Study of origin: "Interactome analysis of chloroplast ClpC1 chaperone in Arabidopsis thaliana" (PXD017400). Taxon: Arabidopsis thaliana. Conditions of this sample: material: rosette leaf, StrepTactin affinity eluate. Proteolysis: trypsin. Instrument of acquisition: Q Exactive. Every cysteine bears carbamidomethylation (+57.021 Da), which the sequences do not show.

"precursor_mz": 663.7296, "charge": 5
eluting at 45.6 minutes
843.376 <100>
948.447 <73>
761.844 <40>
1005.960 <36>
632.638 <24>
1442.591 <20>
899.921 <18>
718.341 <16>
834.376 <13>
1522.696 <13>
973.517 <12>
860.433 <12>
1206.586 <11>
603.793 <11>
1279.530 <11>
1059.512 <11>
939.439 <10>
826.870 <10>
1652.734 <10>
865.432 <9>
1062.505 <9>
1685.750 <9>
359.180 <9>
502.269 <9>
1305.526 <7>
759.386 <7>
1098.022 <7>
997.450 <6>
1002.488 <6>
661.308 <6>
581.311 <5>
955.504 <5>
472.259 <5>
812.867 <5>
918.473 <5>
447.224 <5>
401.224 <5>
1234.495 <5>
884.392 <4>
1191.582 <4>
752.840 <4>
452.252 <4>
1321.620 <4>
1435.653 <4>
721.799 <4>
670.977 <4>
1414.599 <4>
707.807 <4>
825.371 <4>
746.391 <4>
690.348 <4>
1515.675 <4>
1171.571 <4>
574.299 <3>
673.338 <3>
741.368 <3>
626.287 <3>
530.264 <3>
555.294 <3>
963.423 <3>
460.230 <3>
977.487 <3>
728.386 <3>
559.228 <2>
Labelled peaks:
401.224	b3
447.224	FAID internal
472.259	PFNL internal
502.269	b4
530.264	y9²⁺
581.311	y5
603.793	y10²⁺
632.638	y16³⁺
661.308	y11²⁺
670.977	y17³⁺
718.341	y12²⁺
728.386	b6-H2O
746.391	b6
752.840	y13-H2O²⁺
761.844	y13²⁺
834.376	y14-H2O²⁺
843.376	y14²⁺
860.433	b7
865.432	y7
899.921	y15²⁺
939.439	y16-H2O²⁺
948.447	y16²⁺
955.504	b8-H2O
973.517	b8
997.450	y17-NH3²⁺
1002.488	y8
1005.960	y17²⁺
1059.512	y9
1062.505	y18²⁺
1098.022	y19²⁺
1171.571	y20²⁺
1206.586	y10
1321.620	y11
1435.653	y12
1522.696	y13
1685.750	y14
Plausible peptides:
#1 TLWTPFNLFAIDPIYSNDFGHFHEAHPK: confident
Modifications: none | Chemical formula: C159H216N38O41 | Monoisotopic mass: 3313.5985 Da | Mass error: +3.9 ppm | Matched intensity: 77%